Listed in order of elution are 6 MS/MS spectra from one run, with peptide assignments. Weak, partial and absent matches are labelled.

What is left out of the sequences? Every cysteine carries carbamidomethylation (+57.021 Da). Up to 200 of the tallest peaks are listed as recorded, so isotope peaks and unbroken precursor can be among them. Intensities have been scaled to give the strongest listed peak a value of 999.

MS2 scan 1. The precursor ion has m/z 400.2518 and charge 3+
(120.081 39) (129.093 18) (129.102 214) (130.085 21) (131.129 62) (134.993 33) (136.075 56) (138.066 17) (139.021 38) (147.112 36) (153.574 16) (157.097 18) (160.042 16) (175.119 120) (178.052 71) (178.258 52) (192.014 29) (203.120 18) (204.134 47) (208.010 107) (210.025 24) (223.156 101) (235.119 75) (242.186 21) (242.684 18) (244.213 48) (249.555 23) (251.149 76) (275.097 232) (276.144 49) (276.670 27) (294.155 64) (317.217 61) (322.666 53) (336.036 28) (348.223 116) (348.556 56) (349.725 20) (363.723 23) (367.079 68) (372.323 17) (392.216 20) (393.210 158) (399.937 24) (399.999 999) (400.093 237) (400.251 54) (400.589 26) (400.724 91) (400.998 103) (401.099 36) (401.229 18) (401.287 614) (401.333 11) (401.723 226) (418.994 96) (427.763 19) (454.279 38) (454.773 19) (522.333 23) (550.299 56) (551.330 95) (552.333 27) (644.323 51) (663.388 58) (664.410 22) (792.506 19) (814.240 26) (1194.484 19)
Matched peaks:
129.102,a2
130.085,y1-NH3
147.112,y1
157.097,b2
204.134,y2
276.144,b3-H2O
294.155,b3
317.217,y3
348.223,y9 3+
348.556,y9 3+ isotope
400.251,precursor 3+
400.589,precursor 3+ isotope
454.279,y4
551.330,y5
552.333,y5 isotope
664.410,y6
792.506,y7
Assignment: GVHIKLPHLGK
P(correct): 0.99
Not ruled out: none in contention
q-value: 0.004; Neutral mass: 1197.734 Da; Order not shown by the fragments: G1-V2

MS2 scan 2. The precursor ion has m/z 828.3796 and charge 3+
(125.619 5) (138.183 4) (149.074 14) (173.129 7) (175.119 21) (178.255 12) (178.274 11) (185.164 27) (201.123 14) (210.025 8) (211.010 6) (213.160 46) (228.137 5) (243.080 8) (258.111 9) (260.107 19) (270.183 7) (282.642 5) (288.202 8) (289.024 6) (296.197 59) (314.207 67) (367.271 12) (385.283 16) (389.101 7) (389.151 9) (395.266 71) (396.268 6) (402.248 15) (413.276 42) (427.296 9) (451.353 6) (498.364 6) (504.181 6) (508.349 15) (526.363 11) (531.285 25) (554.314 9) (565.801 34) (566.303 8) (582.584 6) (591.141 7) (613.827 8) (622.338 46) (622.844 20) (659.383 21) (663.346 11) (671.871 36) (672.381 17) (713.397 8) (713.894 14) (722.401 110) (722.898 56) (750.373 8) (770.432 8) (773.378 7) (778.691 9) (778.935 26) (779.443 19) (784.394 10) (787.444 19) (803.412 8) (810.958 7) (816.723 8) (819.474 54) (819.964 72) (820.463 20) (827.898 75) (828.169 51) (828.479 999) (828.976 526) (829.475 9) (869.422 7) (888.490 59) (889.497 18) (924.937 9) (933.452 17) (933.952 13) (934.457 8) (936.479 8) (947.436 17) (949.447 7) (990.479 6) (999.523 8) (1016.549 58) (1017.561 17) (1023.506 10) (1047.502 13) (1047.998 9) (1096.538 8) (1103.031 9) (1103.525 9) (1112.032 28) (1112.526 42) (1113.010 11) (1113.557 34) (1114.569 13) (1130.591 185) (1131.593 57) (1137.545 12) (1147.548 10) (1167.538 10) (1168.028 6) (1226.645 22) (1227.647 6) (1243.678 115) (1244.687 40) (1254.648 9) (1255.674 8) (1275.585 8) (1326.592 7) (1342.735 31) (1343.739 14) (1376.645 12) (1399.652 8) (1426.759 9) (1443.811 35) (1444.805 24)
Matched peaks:
175.119,y1
243.080,b2-NH3
260.107,b2
389.151,b3
504.181,b4
554.314,y4
803.412,y13 2+
924.937,y15-NH3 2+
933.452,y15 2+
933.952,y15 2+ isotope
934.457,y15 2+ 2nd isotope
947.436,y7
1047.502,y17 2+
1047.998,y17 2+ isotope
1103.031,y18-H2O 2+
1103.525,y18-H2O 2+ isotope
1112.032,y18 2+
1112.526,y18 2+ isotope
1147.548,y9
1167.538,y19-NH3 2+
1275.585,y10
1376.645,y11
Assignment: MQEDIEMTKTQSIYDDKNHR with an M+1 precursor
P(correct): 0.90
Not ruled out: none in contention
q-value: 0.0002; Neutral mass: 2482.117 Da (M+1 peak); Order not shown by the fragments: M1-Q2, E6-M7, T8-K9, S12-I13, Y14-D16, K17-H19

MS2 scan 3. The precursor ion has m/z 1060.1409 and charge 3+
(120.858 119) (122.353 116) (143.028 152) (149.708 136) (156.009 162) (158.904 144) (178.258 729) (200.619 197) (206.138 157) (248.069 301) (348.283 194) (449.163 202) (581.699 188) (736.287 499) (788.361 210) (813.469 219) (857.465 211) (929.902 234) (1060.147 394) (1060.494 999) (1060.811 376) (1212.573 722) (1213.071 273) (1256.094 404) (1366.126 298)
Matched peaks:
248.069,b2
1212.573,y21 2+
1213.071,y21 2+ isotope
1256.094,y22 2+
1366.126,y24 2+
Assignment: SCEAGYSPSYKEDKHFGYTSYSVSN[+0.9840]SVK
P(correct): 0.30
Not ruled out: none in contention
Neutral mass: 3177.401 Da

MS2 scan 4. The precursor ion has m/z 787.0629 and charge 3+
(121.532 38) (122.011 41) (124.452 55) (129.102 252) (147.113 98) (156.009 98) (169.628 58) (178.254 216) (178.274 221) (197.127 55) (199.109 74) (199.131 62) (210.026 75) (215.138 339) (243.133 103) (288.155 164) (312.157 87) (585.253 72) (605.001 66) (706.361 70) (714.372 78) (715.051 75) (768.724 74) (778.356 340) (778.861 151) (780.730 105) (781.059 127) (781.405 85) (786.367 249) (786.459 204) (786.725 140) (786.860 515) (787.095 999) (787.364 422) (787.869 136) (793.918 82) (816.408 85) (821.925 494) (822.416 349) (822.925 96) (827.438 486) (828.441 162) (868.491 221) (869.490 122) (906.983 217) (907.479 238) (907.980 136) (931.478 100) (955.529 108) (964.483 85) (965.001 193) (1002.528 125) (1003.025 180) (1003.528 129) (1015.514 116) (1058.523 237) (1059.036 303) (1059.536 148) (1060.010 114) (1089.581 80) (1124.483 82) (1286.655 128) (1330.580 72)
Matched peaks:
215.138,a2
243.133,b2
312.157,b3-H2O
585.253,b6-H2O
780.730,precursor-H2O 3+
781.059,precursor-H2O 3+ isotope
786.725,precursor 3+
821.925,y17 2+
827.438,y9
828.441,y9 isotope
955.529,y10
964.483,y20 2+
1058.523,y22 2+
Assignment: EISTDGLGGGDCLKKPGGAGEARL with an M+1 precursor
P(correct): 0.90
Not ruled out: none in contention
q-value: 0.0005; Neutral mass: 2358.167 Da (M+1 peak); Order not shown by the fragments: E1-I2, S3-T4, D5-L7, G8-K14, P16-L24

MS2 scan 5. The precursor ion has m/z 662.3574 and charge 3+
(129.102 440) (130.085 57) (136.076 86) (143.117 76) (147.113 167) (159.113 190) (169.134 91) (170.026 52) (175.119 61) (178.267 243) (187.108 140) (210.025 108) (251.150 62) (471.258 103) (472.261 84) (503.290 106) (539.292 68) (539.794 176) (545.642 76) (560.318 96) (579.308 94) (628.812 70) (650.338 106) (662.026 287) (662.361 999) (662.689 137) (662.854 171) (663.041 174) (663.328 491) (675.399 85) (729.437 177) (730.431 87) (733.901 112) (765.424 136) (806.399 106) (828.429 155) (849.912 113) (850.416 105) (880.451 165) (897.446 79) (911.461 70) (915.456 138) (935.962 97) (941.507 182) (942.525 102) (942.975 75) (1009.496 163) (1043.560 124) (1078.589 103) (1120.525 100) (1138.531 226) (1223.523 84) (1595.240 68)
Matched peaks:
129.102,y1-H2O
130.085,y1-NH3
143.117,a2
147.113,y1
471.258,y8 2+
662.026,precursor 3+
662.361,precursor 3+ isotope
729.437,y6
806.399,b15 2+
828.429,b8
897.446,b9-H2O
915.456,b9
941.507,y8
1043.560,b10
Assignment: GISDRDALSKPDPCVILK with an M+1 precursor
P(correct): 0.90
Not ruled out: none in contention
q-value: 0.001; Neutral mass: 1984.050 Da (M+1 peak); Order not shown by the fragments: G1-L8, P11-D12, P13-V15

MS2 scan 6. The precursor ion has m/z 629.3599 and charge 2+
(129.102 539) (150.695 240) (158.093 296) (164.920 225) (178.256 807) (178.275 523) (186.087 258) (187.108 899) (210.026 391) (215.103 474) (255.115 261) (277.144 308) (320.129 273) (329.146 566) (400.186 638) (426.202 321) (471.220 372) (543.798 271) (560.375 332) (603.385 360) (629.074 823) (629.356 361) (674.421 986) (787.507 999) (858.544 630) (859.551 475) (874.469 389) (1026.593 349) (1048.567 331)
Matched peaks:
129.102,y1-H2O
158.093,internal-NA-CO
186.087,internal-NA
187.108,a2
215.103,b2
329.146,b3
400.186,b4
471.220,b5
603.385,y5
674.421,y6
787.507,y7
858.544,y8
859.551,y8 isotope
1026.593,y10-NH3
Assignment: DVNAAIAAIK[+43.0058]TK
P(correct): 0.80
Not ruled out: DVNAAIAAIKTK[+43.0058] (0.05)
Neutral mass: 1256.705 Da

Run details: The origin of the sample is Mus musculus. The protease here was trypsin. Acquisition: HCD on Orbitrap Fusion Lumos.